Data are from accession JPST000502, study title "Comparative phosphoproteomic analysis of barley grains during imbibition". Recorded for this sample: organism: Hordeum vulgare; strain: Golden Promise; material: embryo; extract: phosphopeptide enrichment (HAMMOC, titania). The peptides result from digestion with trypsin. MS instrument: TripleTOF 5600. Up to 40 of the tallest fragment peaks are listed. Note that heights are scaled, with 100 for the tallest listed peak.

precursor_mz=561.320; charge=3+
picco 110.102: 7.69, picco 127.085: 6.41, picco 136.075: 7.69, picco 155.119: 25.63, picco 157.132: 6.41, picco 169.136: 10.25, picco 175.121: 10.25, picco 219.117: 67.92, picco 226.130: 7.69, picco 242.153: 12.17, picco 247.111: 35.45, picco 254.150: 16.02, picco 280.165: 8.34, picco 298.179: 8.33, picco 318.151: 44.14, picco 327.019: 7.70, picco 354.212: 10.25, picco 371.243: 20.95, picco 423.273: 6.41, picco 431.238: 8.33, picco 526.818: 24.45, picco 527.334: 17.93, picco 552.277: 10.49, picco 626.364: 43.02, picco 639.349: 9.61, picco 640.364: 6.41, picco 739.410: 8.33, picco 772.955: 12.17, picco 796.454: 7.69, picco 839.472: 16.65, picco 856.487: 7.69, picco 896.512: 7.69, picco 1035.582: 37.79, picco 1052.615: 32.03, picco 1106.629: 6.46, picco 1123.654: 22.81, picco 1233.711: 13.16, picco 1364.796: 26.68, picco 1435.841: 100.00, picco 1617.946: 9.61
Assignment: M(+15.99)VALQAPVTVERPVR
Conf.: very high, 99%
Monoisotopic mass: 1680.9345 Da | Intensity explained: 79% | Cleavages seen: 9 of 14 | Measured neutral mass: 1680.938 Da | Order not fixed by the main ion series: M1-V2, P7-V8, T9-E11, P13-V14
Fragment assignments:
175.121: y1
219.117: a2
247.111: b2
254.150: b3-CH4SO
280.165: PVT-H2O internal
298.179: PVT internal
318.151: b3
354.212: y3-NH3
371.243: y3
431.238: b4
526.818: y9^2
527.334: y4
626.364: y11^2
639.349: y5-NH3
839.472: y7-NH3
856.487: y7
1035.582: y9-NH3
1052.615: y9
1106.629: y10-NH3
1123.654: y10
1233.711: y11-H2O
1364.796: y12
1435.841: y13